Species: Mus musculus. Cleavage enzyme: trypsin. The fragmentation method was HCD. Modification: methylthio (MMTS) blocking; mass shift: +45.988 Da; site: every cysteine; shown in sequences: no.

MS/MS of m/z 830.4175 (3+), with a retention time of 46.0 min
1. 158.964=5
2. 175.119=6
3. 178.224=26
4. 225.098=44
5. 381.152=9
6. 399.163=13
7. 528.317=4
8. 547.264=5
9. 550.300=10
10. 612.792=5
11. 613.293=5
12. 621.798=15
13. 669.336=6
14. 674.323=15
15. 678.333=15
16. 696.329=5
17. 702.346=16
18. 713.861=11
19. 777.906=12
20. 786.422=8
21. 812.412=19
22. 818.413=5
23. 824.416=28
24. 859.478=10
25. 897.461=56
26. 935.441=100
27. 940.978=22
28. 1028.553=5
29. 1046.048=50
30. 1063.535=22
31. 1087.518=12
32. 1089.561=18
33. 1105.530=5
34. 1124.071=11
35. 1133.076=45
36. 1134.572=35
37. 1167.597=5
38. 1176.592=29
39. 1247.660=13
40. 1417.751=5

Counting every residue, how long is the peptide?
25 amino acid residues.

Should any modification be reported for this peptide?
No modifications to list.

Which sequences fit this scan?
HSSSPLSPGGPTHLAKPTATSSSER, 0.99

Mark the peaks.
{"175.119": "y1", "225.098": "b2", "381.152": "b4-18", "399.163": "b4", "547.264": "internal PGGPTH", "612.792": "b13-18^2", "613.293": "b13-18^2 M+1", "621.798": "b13^2", "669.336": "b14-18^2", "678.333": "b14^2", "696.329": "b7", "713.861": "b15^2", "777.906": "b16^2", "824.416": "prec-18^3", "897.461": "y18^2", "935.441": "y9", "940.978": "y19^2", "1046.048": "y21^2", "1063.535": "y10", "1087.518": "b12-18", "1089.561": "y22^2", "1105.530": "b12", "1124.071": "y23-18^2", "1133.076": "y23^2", "1134.572": "y11", "1167.597": "y24-18^2", "1176.592": "y24^2", "1247.660": "y12"}